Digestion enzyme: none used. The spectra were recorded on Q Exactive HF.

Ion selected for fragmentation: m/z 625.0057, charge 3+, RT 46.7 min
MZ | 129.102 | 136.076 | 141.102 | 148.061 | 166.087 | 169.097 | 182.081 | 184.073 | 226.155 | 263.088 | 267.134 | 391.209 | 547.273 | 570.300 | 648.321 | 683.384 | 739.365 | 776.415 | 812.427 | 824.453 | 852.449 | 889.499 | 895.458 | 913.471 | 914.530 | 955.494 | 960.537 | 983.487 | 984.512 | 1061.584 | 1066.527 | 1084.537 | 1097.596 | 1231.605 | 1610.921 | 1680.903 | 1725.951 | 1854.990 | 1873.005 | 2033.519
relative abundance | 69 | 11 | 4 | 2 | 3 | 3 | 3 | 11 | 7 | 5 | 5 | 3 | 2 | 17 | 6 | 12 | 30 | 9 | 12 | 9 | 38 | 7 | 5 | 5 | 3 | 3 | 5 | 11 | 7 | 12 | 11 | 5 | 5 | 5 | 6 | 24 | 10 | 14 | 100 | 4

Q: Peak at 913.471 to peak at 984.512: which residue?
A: The gap is 71.041, which matches alanine (A), residue mass 71.037.

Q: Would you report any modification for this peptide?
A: Negative.

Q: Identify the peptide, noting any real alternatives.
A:
1. RDALNIETAIKTKGVDE - high

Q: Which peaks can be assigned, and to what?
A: 148.061 [y1] | 263.088 [y2] | 547.273 [y5] | 570.300 [b5] | 648.321 [y6] | 683.384 [b6] | 776.415 [y7] | 812.427 [b7] | 889.499 [y8] | 895.458 [b8-18] | 913.471 [b8] | 960.537 [y9] | 984.512 [b9] | 1061.584 [y10] | 1097.596 [b10] | 1610.921 [b15] | 1725.951 [b16] | 1873.005 [precursor]